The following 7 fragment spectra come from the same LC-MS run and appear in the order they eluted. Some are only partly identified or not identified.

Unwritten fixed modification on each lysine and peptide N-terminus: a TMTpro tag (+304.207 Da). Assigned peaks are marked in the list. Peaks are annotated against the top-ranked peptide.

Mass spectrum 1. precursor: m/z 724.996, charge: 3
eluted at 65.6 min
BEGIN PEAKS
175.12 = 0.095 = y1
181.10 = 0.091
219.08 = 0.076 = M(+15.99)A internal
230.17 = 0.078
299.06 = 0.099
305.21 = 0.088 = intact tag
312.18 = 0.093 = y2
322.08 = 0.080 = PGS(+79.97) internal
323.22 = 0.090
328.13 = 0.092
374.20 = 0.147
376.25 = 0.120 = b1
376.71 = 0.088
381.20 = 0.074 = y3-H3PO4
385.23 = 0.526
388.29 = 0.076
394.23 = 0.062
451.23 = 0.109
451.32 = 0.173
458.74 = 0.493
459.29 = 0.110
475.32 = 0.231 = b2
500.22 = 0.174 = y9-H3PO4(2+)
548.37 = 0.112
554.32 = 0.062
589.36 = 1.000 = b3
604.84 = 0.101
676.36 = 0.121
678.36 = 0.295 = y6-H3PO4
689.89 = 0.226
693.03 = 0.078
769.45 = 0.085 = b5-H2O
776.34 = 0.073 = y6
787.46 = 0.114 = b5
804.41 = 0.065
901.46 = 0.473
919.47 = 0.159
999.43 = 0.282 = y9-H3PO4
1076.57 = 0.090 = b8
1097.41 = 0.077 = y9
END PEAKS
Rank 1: AVNPTM(+15.99)AAPGS(+79.97)PSLS(+79.97)HR (good); alternatively AVNPTM(+15.99)AAPGS(+79.97)PS(+79.97)LSHR (speculative)
The doubt is over which residue is modified.
Intensity explained: 46%
Bond coverage: 8 of 16
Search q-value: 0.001

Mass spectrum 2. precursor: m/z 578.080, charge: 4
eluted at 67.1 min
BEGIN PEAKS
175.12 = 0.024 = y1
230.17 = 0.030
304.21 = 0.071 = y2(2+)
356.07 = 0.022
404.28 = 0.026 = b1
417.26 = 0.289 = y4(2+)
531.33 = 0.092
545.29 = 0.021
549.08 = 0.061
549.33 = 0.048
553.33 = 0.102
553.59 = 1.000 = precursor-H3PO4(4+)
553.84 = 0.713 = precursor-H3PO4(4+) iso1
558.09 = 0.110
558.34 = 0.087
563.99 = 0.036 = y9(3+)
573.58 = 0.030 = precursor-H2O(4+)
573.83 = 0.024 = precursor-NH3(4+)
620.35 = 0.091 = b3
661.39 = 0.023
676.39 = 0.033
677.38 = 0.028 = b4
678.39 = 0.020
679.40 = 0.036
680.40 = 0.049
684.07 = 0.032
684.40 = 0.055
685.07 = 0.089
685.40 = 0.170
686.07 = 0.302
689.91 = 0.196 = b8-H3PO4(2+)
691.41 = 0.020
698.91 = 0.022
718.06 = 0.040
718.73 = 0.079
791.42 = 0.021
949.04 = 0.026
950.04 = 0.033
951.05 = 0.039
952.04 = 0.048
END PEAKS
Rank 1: VTDGISKS(+79.97)PEKR (good); alternatively VTDGIS(+79.97)KSPEKR (speculative)
The doubt is over which residue is modified.
Intensity explained: 60%
Bond coverage: 6 of 11
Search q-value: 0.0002

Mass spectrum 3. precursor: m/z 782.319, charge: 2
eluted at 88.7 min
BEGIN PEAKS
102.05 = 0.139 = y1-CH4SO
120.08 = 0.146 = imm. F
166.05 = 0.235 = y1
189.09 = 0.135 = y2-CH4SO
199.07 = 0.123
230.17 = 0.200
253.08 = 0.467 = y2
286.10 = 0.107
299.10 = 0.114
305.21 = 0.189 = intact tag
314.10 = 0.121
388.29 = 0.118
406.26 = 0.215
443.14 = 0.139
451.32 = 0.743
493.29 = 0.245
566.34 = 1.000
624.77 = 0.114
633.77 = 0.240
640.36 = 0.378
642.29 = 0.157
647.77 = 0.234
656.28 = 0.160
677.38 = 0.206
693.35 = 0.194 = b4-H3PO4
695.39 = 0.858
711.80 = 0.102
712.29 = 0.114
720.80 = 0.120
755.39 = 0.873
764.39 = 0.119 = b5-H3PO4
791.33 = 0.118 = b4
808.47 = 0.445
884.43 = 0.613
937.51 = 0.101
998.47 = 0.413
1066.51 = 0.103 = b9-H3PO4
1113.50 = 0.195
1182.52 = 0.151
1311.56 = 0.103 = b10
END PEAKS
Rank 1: GS(+79.97)FDATGSGFSM(+15.99) (good)
Intensity explained: 18%
Bond coverage: 3 of 11
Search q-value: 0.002
Specificity: one end was not made by the enzyme

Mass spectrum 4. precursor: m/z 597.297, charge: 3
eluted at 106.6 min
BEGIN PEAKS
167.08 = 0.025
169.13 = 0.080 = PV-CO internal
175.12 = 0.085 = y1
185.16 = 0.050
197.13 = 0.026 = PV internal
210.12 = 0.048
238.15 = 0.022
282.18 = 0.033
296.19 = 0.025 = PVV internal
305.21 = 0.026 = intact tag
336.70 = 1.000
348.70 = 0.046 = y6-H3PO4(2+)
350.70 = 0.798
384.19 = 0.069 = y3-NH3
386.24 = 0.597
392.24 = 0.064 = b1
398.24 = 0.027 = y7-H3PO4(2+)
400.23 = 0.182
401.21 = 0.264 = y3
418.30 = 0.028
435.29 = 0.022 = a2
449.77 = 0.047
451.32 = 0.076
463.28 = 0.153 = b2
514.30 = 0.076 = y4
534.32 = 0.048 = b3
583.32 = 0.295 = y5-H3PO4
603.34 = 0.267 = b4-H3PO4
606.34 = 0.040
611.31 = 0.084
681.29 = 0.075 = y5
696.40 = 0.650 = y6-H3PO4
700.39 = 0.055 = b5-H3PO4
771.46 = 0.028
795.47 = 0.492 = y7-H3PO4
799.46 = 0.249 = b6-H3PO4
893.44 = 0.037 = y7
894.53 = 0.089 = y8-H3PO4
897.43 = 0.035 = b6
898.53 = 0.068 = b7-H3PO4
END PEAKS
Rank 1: SAAS(+79.97)PVVIS(+79.97)IPER (good)
Intensity explained: 52%
Bond coverage: 8 of 12
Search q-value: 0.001

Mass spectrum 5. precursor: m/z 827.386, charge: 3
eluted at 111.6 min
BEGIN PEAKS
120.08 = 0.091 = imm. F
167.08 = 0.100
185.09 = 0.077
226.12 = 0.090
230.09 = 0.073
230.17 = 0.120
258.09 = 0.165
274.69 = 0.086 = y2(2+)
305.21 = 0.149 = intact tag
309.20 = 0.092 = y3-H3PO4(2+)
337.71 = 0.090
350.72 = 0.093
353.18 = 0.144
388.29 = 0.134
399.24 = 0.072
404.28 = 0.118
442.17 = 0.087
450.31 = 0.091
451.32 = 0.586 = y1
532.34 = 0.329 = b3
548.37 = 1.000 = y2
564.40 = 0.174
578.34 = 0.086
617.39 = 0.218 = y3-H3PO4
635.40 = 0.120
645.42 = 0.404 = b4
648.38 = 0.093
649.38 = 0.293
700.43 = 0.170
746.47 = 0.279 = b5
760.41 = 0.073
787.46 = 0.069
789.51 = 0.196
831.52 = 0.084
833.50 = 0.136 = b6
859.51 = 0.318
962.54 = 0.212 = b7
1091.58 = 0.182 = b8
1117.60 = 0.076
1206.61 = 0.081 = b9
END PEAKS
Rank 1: GGLLTSEEDSGFS(+79.97)TS(+79.97)PK (tentative); alternatively GGLLTSEEDSGFST(+79.97)S(+79.97)PK (speculative); alternatively GGLLTSEEDS(+79.97)GFSTS(+79.97)PK (speculative)
The doubt is over which residue is modified.

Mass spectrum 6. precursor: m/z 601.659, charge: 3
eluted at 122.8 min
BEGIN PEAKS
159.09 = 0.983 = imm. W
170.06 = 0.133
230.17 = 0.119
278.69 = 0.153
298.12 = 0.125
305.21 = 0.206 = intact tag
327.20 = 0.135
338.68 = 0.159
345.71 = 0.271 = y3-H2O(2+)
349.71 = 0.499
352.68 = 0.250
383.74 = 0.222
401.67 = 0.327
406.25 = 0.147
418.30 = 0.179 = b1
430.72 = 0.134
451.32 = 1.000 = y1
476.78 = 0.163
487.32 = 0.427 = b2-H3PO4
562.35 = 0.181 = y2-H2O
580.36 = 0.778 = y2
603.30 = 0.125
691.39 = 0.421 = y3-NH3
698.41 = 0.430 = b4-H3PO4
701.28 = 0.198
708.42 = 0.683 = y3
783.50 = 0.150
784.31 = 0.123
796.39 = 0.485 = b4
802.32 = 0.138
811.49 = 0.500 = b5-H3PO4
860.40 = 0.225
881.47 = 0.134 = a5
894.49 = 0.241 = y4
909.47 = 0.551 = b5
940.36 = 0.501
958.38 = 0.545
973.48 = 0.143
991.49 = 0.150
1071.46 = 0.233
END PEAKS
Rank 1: LS(+79.97)PNLWQEK (firm)
Intensity explained: 59%
Bond coverage: 6 of 8
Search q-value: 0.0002

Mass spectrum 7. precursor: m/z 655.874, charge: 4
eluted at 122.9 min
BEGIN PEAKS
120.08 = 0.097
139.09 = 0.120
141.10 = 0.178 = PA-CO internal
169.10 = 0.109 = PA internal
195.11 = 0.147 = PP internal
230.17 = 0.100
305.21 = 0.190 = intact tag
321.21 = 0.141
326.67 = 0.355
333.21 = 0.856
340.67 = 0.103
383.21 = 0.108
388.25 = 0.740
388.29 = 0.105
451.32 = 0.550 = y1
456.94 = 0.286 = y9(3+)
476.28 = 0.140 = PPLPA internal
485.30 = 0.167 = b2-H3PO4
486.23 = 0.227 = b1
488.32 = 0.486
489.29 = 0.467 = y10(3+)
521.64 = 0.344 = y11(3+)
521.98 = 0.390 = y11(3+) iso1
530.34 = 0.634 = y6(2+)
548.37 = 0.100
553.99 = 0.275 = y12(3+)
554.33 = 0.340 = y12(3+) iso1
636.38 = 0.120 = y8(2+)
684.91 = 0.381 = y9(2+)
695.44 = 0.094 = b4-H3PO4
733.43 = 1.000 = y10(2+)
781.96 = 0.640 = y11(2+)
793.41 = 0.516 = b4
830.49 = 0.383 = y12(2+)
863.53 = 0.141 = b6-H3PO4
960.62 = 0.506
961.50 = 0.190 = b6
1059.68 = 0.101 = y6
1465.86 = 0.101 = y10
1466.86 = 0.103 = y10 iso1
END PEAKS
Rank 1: T(+79.97)PPLPAPPPPPDIRPLEK (firm)
Intensity explained: 68%
Bond coverage: 9 of 17
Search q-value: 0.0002

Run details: Experimental condition: fraction: 5. enzyme=trypsin. The fragments were produced by HCD.